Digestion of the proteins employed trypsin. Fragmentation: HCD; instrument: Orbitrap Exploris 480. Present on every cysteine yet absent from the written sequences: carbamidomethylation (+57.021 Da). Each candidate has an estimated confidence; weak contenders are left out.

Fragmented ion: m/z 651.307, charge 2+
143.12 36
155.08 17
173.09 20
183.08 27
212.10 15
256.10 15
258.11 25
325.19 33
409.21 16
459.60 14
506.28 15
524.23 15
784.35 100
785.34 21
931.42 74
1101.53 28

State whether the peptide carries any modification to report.
No.

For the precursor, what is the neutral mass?
Multiplying (m/z − 1.00728) by 2 gives a neutral mass of 1300.599 Da.

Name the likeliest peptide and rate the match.
EAGIFPYDFDK
Probability: 99%

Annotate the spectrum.
ion	m/z
a2	173.09
b2-H2O	183.08
b3	258.11
y3	409.21
y4	524.23
y6	784.35
y7	931.42
y9	1101.53

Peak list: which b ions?
b3.